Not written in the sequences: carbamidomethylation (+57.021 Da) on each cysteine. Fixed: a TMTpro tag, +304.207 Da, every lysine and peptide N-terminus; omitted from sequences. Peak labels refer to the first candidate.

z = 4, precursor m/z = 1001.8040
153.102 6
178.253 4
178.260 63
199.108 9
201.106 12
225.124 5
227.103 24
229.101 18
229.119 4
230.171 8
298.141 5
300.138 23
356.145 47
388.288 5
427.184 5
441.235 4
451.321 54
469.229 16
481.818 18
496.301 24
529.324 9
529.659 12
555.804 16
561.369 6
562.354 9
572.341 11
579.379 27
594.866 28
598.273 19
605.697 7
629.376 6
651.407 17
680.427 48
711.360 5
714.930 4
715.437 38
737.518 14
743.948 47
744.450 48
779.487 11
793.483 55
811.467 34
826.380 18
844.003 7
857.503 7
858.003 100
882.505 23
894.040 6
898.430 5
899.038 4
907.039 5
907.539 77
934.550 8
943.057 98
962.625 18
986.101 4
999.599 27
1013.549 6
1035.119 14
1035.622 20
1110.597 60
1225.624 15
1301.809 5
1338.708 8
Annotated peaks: 199.108 is internal PE-CO; 201.106 is internal PM-CO; 227.103 is internal PE; 229.101 is internal PM; 229.119 is internal VE; 298.141 is internal APE; 300.138 is internal PMA; 356.145 is internal PEE; 427.184 is internal APEE; 451.321 is y1; 469.229 is internal PEEL; 481.818 is b4(2+); 555.804 is y7(2+); 561.369 is y2-H2O; 562.354 is y2-NH3; 579.379 is y2; 594.866 is b6(2+); 598.273 is internal PEELE; 651.407 is b7(2+); 680.427 is y3; 711.360 is internal PEELEL; 715.437 is b8(2+); 737.518 is b1; 743.948 is b9(2+); 744.450 is b9(2+) M+1; 793.483 is b10(2+); 811.467 is y4; 858.003 is b11(2+); 882.505 is y5; 907.539 is b12(2+); 934.550 is b13-NH3(2+); 943.057 is b13(2+); 962.625 is b4; 999.599 is b14(2+); 1013.549 is y6; 1035.119 is b15(2+); 1035.622 is b15(2+) M+1; 1110.597 is y7; 1225.624 is y8; 1301.809 is b7; 1338.708 is y9
Putative peptide: KGPAPELQGVEVALAPEELELDPMAMTQK (0.99)
Mods: only the fixed ones | Theoretical neutral mass: 4003.1832 Da | Precursor mass error: +0.9 ppm | Share of listed intensity explained: 83% | Source protein: Splicing factor 3B subunit 2 (Sf3b2, Q3UJB0) | Neutral mass: 4003.187 Da

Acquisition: organism=Mus musculus. The sample: material: heart. Enzyme used for proteolysis: trypsin. Measured on Orbitrap Fusion Lumos (HCD).